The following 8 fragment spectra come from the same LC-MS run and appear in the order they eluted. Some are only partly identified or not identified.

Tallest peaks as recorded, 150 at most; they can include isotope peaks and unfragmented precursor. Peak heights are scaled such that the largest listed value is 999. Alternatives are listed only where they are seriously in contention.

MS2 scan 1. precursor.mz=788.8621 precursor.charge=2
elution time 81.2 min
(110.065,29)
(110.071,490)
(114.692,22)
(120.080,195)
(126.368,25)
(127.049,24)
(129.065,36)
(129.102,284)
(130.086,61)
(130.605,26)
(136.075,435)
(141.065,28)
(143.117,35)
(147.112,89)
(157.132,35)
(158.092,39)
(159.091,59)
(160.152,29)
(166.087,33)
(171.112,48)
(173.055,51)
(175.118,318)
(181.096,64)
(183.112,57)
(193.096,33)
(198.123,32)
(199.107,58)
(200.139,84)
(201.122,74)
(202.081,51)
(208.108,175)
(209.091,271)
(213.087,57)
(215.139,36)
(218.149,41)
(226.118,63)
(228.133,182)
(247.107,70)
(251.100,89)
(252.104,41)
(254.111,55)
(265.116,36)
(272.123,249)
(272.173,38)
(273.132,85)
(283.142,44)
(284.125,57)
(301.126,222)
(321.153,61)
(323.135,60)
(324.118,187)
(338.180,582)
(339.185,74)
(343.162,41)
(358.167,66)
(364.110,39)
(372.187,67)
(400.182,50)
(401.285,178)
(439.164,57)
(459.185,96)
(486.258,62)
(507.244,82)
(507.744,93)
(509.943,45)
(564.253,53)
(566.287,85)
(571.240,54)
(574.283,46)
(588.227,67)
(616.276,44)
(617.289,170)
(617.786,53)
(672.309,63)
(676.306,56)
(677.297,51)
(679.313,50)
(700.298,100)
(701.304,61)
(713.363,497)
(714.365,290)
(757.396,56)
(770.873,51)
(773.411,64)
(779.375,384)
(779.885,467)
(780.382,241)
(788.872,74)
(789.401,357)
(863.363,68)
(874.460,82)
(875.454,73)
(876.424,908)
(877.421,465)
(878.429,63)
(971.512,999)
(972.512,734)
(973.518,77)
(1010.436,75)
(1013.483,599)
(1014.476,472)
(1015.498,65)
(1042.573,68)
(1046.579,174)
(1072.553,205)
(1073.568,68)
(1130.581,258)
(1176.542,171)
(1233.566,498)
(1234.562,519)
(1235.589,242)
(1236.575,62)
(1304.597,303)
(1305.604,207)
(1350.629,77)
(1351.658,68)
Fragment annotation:
175.12  y1
338.18  y2
566.29  y4
713.36  y5
876.42  y6
1013.48  y7
507.24  y7²⁺
1176.54  y8
1233.57  y9
617.29  y9²⁺
1304.60  y10
173.06  b2
272.12  b3
343.16  b4
400.18  b5
700.30  b7
863.36  b8
1010.44  b9
158.09  y1-NH3
321.15  y2-NH3
254.11  b3-H2O
372.19  a5
672.31  a7
129.07  int. AG
143.12  int. VA-CO
171.11  int. VA
228.13  int. VAG
273.13  int. YH-CO
301.13  int. YH
110.07  imm H
120.08  imm F
136.08  imm Y
339.19  y2 M+1
507.74  y7²⁺ M+1
617.79  y9²⁺ M+1
701.30  b7 M+1
714.37  y5 M+1
877.42  y6 M+1
878.43  y6 M+2
1234.56  y9 M+1
1305.60  y10 M+1
Best hit: GDVAGYHYFVEYR via the M+1 peak 99%
Modified residues: none; Chemical formula: C74H98N18O21; Cleavages seen: 10 of 12; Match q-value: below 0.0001

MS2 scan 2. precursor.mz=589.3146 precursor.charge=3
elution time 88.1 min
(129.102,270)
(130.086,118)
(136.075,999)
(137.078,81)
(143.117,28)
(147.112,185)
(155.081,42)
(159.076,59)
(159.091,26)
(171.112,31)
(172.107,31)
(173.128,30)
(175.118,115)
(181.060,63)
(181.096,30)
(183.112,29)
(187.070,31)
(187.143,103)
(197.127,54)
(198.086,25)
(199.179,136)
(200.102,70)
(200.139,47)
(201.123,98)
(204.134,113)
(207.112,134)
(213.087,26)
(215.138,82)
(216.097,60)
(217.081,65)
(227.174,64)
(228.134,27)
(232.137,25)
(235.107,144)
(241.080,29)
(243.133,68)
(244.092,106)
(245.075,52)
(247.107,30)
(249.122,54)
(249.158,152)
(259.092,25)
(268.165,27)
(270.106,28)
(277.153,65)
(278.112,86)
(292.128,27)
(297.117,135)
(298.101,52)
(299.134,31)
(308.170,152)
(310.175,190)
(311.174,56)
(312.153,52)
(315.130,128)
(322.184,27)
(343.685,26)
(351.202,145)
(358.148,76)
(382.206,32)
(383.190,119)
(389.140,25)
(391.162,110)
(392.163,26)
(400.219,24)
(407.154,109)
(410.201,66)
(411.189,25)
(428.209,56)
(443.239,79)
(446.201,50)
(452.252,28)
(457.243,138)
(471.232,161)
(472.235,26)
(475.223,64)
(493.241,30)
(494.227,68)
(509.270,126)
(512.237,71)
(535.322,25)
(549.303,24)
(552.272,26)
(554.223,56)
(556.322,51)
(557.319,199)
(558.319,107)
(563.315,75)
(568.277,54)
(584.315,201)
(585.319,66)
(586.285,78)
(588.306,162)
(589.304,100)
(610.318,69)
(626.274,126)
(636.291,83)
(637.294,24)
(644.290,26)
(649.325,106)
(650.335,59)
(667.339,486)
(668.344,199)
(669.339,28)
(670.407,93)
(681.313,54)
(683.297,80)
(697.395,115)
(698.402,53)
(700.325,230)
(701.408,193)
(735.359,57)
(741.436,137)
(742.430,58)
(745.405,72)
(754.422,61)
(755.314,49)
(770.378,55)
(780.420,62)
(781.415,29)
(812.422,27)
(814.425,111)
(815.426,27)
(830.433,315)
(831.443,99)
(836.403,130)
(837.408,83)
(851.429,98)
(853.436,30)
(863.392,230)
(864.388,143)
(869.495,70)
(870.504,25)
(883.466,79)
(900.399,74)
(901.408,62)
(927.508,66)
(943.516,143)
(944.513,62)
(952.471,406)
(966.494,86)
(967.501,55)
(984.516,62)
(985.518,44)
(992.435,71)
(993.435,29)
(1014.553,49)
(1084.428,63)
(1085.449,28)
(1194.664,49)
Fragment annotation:
147.11  y1
204.13  y2
351.20  y3
452.25  y4
509.27  y5
610.32  y6
667.34  y7
780.42  y8
171.11  b2
308.17  b3
471.23  b4
584.32  b5
697.40  b6
754.42  b7
883.47  b8
984.52  b9
549.30  b10²⁺
129.10  y1-H2O
130.09  y1-NH3
649.33  y7-H2O
382.21  y8-NH3²⁺
966.49  b9-H2O
143.12  a2
443.24  a4
556.32  a5
198.09  int. GTG-H2O
216.10  int. GTG
358.15  int. GHY
136.08  imm Y
137.08  imm Y M+1
472.24  b4 M+1
585.32  b5 M+1
668.34  y7 M+1
698.40  b6 M+1
967.50  b9-H2O M+1
985.52  b9 M+1
Best hit: IGHYILGETLGTGTFGK via the M+2 peak 99%
Modified residues: none; Chemical formula: C81H126N20O24; Cleavages seen: 15 of 16; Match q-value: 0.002; Taxon: Mytilus edulis

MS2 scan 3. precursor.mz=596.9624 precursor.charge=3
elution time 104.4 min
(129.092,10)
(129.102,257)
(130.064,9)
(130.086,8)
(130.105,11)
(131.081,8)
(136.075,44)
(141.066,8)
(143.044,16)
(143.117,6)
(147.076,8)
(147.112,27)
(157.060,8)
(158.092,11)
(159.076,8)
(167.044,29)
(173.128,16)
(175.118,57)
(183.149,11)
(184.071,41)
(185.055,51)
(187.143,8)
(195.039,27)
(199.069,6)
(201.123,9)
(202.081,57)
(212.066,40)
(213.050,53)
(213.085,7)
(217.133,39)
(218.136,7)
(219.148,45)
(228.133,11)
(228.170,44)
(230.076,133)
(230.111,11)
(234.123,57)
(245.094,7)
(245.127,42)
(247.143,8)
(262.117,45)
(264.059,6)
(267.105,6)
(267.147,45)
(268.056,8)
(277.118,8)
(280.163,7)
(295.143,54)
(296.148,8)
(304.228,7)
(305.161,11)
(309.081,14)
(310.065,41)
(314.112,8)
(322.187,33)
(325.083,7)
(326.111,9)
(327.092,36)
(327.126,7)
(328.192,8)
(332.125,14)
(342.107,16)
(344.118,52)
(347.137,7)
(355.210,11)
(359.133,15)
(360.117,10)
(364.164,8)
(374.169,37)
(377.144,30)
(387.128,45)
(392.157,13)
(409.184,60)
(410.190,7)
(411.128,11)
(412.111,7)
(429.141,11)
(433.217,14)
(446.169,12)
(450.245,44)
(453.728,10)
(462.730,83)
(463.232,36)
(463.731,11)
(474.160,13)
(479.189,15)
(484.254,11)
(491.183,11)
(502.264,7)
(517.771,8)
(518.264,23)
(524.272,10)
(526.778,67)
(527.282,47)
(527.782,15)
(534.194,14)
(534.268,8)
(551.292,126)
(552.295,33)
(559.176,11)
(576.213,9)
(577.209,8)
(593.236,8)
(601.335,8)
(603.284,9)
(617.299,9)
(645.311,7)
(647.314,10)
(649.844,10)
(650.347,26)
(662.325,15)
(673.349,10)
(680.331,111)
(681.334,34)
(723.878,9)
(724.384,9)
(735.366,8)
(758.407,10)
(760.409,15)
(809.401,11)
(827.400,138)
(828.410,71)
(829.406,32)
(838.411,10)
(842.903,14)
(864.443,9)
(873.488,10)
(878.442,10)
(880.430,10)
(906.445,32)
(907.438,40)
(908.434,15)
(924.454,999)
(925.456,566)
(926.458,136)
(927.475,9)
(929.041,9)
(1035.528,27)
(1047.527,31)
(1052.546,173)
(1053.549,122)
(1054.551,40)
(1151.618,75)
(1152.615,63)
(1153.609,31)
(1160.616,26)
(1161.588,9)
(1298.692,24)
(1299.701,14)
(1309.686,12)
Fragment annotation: none
Best hit: no reliable match

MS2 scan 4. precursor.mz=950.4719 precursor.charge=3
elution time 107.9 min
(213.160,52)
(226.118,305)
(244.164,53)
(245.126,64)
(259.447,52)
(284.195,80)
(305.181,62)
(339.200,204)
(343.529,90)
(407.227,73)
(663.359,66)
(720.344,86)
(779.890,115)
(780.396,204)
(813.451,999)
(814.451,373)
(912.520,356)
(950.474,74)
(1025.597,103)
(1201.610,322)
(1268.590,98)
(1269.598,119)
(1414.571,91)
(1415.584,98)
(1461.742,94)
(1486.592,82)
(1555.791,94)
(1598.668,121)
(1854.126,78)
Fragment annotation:
813.45  y7
407.23  y7²⁺
912.52  y8
1025.60  y9
1598.67  b14
245.13  y2-NH3
226.12  int. PQ
339.20  int. PQI
814.45  y7 M+1
Best hit: LAPQISLHDDYDDDPQIVPQVNLSR via the M+1 peak 50%; or LAPQISLHDDYDDDPQ(deam)IVPQVNLSR 5%; or another sequence or form 45%
Deamidation and a 13C precursor both add about 1 Da.

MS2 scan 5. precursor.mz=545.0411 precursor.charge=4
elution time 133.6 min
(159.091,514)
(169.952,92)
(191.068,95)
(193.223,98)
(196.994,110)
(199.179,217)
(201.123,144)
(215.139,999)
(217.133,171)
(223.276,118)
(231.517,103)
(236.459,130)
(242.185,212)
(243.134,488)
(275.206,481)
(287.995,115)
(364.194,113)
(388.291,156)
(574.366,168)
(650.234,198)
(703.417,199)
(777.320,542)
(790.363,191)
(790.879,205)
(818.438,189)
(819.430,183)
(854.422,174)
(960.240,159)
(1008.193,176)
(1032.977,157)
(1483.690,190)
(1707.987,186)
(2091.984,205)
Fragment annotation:
275.21  y2
388.29  y3
574.37  y4
703.42  y5
818.44  y6
790.36  y12²⁺
854.42  y13²⁺
243.13  b2
215.14  a2
242.19  int. IK
159.09  imm W
Best hit: LELIKPFC(cam)EDLDEWLKK via the M+1 peak 99%
Modified residues: carbamidomethylation on C8; Chemical formula: C101H158N22O29S; Cleavages seen: 8 of 16; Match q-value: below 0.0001; Taxon: Mytilus edulis

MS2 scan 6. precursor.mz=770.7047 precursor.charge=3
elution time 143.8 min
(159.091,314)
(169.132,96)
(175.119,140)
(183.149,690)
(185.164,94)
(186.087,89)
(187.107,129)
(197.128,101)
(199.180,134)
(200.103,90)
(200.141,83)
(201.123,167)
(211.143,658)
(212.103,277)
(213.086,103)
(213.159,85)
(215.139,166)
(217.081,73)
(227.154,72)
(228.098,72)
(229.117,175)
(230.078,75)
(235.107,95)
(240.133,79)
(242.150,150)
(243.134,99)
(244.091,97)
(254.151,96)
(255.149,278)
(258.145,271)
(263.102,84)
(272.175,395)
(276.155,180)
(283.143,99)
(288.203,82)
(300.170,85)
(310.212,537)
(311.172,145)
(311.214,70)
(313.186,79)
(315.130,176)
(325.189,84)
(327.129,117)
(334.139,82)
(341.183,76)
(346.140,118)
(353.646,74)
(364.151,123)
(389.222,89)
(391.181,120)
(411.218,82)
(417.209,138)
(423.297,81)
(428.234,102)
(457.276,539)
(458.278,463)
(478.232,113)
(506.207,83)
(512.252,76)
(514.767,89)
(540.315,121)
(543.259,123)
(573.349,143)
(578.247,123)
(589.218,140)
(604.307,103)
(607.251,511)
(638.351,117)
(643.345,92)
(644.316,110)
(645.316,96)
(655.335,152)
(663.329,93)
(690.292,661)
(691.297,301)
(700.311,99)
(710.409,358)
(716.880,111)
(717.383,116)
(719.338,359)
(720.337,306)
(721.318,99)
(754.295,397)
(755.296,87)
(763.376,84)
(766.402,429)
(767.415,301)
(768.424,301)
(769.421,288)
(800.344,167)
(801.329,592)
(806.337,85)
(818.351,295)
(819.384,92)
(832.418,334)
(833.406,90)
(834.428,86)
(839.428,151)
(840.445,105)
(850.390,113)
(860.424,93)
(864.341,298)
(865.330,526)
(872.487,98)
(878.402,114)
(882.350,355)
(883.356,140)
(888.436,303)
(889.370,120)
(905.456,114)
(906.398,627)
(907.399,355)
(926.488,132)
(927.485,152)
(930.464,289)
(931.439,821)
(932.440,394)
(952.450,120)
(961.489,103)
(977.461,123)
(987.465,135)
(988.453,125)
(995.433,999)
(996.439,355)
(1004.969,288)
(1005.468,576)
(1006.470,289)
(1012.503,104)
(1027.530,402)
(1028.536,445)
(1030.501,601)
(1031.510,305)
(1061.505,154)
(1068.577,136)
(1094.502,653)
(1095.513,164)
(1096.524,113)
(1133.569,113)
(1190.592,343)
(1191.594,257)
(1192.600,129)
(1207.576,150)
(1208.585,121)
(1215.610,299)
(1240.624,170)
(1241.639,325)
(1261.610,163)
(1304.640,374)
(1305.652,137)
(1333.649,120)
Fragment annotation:
276.16  y2
391.18  y3
506.21  y4
607.25  y5
754.30  y6
882.35  y7
995.43  y8
1094.50  y9
1207.58  y10
604.31  y10²⁺
1304.64  y11
833.41  y14²⁺
300.17  b2
428.23  b3
543.26  b4
644.32  b5
906.40  b7
1005.47  b8
1215.61  b10
258.15  y2-H2O
690.29  y6-CH4SO
818.35  y7-CH4SO
864.34  y7-H2O
865.33  y7-NH3
931.44  y8-CH4SO
1030.50  y9-CH4SO
889.37  b7-NH3
987.47  b8-H2O
988.45  b8-NH3
272.18  a2
878.40  a7
310.21  int. VPL
346.14  int. DTF-H2O
364.15  int. DTF
423.30  int. PLVI
159.09  imm W
311.21  int. VPL M+1
645.32  b5 M+1
691.30  y6-CH4SO M+1
755.30  y6 M+1
883.36  y7 M+1
907.40  b7 M+1
932.44  y8-CH4SO M+1
996.44  y8 M+1
1006.47  b8 M+1
1031.51  y9-CH4SO M+1
1095.51  y9 M+1
1096.52  y9 M+2
1208.59  y10 M+1
1305.65  y11 M+1
Best hit: WLQDTFDVPLVIQM(ox)TDDEK via the M+1 peak 99%
Modified residues: oxidation on M14; Chemical formula: C103H157N23O35S; Cleavages seen: 15 of 18; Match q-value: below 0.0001

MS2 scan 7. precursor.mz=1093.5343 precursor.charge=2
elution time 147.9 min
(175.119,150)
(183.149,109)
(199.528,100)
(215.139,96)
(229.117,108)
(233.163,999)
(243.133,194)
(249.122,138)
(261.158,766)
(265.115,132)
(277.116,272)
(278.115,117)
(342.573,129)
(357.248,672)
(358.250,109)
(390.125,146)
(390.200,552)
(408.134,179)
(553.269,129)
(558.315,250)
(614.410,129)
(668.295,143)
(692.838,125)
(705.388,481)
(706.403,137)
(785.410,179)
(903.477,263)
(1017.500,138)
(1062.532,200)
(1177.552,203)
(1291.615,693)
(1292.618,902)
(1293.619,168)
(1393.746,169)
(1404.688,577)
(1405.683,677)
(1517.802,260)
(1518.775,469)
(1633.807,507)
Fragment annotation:
357.25  y3
558.32  y5
705.39  y6
1062.53  y9
1177.55  y10
1291.62  y11
1404.69  y12
1517.80  y13
261.16  b2
390.20  b3
553.27  b4
668.30  b5
233.16  a2
215.14  int. EI-CO
229.12  int. DL
243.13  int. EI
249.12  int. FE-CO
277.12  int. FE
358.25  y3 M+1
1292.62  y11 M+1
1293.62  y11 M+2
1405.68  y12 M+1
Best hit: LFEYDLLNDDEIFSNPLK via the M+1 peak 70%; or another sequence or form 30%

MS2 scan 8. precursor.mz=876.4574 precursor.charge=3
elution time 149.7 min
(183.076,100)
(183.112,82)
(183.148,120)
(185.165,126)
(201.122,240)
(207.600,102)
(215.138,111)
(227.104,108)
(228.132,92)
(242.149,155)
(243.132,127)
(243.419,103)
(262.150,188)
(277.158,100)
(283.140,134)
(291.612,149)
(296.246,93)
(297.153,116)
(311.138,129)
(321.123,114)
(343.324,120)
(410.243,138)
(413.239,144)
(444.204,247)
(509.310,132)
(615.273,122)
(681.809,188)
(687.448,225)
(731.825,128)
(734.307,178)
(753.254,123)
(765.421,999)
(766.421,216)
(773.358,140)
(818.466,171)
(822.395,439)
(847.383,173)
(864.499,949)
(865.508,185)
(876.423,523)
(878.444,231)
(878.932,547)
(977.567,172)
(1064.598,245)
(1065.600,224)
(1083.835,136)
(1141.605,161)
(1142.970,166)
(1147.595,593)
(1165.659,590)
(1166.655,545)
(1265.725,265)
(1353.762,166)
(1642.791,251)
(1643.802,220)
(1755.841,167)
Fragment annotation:
262.15  y2
765.42  y6
864.50  y7
977.57  y8
1064.60  y9
1165.66  y10
734.31  b8
847.38  b9
766.42  y6 M+1
865.51  y7 M+1
1065.60  y9 M+1
1166.66  y10 M+1
Best hit: AGSGANFEIQSTQAVTSLVYQVLSR via the M+1 peak 90%
Modified residues: none; Chemical formula: C114H184N32O39; Cleavages seen: 8 of 24; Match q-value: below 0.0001; Taxon: Mytilus edulis

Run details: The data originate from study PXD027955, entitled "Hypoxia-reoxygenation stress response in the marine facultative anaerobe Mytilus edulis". This one is from Mytilus edulis. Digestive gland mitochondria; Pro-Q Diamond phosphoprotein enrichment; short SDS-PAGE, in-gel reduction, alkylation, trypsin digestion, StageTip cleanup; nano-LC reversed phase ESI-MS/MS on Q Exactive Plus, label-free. Recorded for this sample: material: digestive gland mitochondria; extract: phosphoprotein enrichment; treatment: normoxic control. Proteolytic enzyme: trypsin.